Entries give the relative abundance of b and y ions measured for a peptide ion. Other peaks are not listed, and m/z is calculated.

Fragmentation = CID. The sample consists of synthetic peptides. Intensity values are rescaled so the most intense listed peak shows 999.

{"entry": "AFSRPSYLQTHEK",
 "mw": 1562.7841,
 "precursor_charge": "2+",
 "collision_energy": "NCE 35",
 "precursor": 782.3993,
 "peaks": [[276.155,30,"y2"],[413.214,60,"y3"],[462.246,100,"b4"],[514.262,100,"y4"],[525.772,10,"b9^2+"],[576.296,40,"b10^2+"],[629.831,10,"y10^2+"],[642.321,40,"y5"],[644.825,230,"b11^2+"],[646.331,30,"b6"],[673.347,60,"y11^2+"],[709.347,999,"b12^2+"],[746.881,20,"y12^2+"],[755.405,70,"y6"],[809.394,60,"b7"],[918.468,20,"y7"],[922.478,150,"b8"],[1005.500,20,"y8"],[1050.537,330,"b9"],[1102.553,210,"y9"],[1151.584,330,"b10"],[1288.643,170,"b11"],[1417.686,20,"b12"]]}

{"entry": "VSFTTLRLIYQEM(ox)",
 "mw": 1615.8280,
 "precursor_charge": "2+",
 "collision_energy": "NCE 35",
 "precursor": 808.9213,
 "peaks": [[295.096,80,"y2"],[423.154,100,"y3"],[435.224,10,"b4"],[536.271,90,"b5"],[586.218,609,"y4"],[591.813,10,"y9^2+"],[642.337,10,"y10^2+"],[649.356,40,"b6"],[661.877,30,"b11^2+"],[699.302,190,"y5"],[715.871,40,"y11^2+"],[726.398,80,"b12^2+"],[759.387,30,"y12^2+"],[918.541,270,"b8"],[968.487,130,"y7"],[1031.625,999,"b9"],[1081.571,360,"y8"],[1182.619,40,"y9"],[1194.688,340,"b10"],[1283.666,20,"y10"],[1322.747,190,"b11"],[1451.789,60,"b12"]]}

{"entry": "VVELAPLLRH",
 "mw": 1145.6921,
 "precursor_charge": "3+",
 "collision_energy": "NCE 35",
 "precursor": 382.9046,
 "peaks": [[156.077,40,"y1"],[199.144,120,"b2"],[312.178,20,"y2"],[318.203,50,"y5^2+"],[328.187,10,"b3"],[353.722,40,"y6^2+"],[410.264,70,"y7^2+"],[425.262,20,"y3"],[474.785,999,"y8^2+"],[524.319,80,"y9^2+"],[635.399,40,"y5"]]}

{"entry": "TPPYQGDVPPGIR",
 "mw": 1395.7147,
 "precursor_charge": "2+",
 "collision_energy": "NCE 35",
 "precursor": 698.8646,
 "peaks": [[199.108,10,"b2"],[296.160,30,"b3"],[345.224,10,"y3"],[405.727,40,"y8^2+"],[442.277,70,"y4"],[459.224,70,"b4"],[469.756,40,"y9^2+"],[539.330,999,"y5"],[551.288,20,"y10^2+"],[587.282,180,"b5"],[599.814,979,"y11^2+"],[638.398,390,"y6"],[644.304,40,"b6"],[648.341,749,"y12^2+"],[753.425,80,"y7"],[759.331,200,"b7"],[810.447,400,"y8"],[858.399,460,"b8"],[938.505,190,"y9"],[955.452,40,"b9"],[1052.505,10,"b10"],[1101.569,100,"y10"],[1198.621,579,"y11"],[1222.610,30,"b12"]]}